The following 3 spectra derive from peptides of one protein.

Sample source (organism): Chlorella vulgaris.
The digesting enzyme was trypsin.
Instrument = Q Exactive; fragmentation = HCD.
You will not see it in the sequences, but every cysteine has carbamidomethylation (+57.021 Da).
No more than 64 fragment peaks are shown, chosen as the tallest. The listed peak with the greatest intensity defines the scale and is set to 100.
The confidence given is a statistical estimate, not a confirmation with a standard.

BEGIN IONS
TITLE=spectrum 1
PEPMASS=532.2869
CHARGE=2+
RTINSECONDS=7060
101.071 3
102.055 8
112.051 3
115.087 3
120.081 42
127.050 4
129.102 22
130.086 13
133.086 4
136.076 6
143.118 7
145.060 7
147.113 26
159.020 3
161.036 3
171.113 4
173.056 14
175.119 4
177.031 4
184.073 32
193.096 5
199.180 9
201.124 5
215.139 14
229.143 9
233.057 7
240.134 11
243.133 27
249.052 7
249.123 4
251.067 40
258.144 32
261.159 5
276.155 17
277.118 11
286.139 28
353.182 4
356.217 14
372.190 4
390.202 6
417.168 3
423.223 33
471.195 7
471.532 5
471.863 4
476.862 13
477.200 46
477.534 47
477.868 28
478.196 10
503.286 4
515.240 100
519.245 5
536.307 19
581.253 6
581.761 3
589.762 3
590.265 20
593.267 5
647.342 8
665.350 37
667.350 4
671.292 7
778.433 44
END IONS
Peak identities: 102.055: immonium E, 120.081: immonium F, 129.102: y1-H2O, 130.086: y1-NH3, 145.060: a2, 147.113: y1, 173.056: b2, 258.144: a3, 276.155: y2, 286.139: b3, 356.217: internal-LIE, 372.190: internal-EIF-H2O, 390.202: internal-EIF, 423.223: y3, 503.286: internal-IEIF, 519.245: internal-EIFE, 536.307: y4, 647.342: y5-H2O, 665.350: y5, 778.433: y6
Matches:
1. DGLIEIFEK	secure, 99%

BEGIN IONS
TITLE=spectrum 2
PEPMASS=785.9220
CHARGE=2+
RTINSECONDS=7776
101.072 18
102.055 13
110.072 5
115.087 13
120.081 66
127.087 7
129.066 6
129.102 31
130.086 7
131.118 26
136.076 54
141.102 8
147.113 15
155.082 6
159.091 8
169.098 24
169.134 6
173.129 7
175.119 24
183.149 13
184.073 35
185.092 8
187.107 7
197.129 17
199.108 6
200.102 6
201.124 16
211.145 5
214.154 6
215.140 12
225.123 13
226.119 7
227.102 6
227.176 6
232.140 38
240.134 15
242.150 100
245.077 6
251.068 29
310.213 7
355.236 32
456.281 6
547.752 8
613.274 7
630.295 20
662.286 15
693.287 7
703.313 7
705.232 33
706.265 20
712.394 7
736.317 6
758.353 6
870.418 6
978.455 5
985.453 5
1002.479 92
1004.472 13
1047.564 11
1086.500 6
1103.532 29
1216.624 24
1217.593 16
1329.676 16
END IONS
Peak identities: 101.072: immonium Q, 120.081: immonium F, 159.091: immonium W, 175.119: y1, 197.129: internal-LT-H2O, 199.108: internal-TP, 214.154: a2, 215.140: internal-LT, 225.123: b2-NH3, 226.119: internal-QP, 227.176: internal-LL, 232.140: y2, 242.150: b2, 355.236: b3, 456.281: internal-QLLT, 613.274: y5-NH3, 630.295: y5, 758.353: y6, 985.453: y8-NH3, 1002.479: y8, 1086.500: y9-NH3, 1103.532: y9, 1216.624: y10, 1329.676: y11
Matches:
1. LQLLTPFQPWDGR	secure, 99%

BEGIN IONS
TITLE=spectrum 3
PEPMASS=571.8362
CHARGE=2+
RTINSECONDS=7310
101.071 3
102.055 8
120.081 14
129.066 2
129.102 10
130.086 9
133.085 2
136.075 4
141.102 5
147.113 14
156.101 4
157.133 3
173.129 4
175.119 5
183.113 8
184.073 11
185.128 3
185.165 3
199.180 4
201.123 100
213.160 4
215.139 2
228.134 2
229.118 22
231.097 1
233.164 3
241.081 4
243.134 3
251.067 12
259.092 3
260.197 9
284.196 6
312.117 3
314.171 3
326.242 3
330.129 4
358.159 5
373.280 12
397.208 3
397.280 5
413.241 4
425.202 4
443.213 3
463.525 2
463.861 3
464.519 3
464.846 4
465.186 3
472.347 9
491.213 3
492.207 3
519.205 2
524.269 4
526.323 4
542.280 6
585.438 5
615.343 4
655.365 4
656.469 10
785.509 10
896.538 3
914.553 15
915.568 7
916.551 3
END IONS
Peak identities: 102.055: immonium E, 129.102: y1-H2O, 130.086: y1-NH3, 147.113: y1, 157.133: internal-AL-CO, 185.128: internal-AL, 185.165: internal-LV-CO, 201.123: a2, 213.160: internal-LV, 215.139: internal-LE-CO, 229.118: b2, 231.097: internal-EE-CO, 241.081: internal-EE-H2O, 243.134: internal-LE, 259.092: internal-EE, 260.197: y2, 284.196: internal-ALV, 312.117: internal-EEA-H2O, 314.171: internal-EAL, 326.242: internal-LVL, 330.129: internal-EEA, 358.159: b3, 373.280: y3, 397.280: internal-ALVL, 413.241: internal-EALV, 443.213: internal-LEEA, 472.347: y4, 585.438: y5, 656.469: y6, 785.509: y7, 896.538: y8-H2O, 914.553: y8
Matches:
1. DLEEALVLIK	secure, 99%

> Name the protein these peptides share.
Aconitate hydratase, mitochondrial (D9Q98_001559, A0A9D4Z034).

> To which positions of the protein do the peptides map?
DGLIEIFEK (443-451), LQLLTPFQPWDGR (576-588), DLEEALVLIK (589-598).

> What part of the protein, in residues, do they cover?
32 of 791 residues (4%).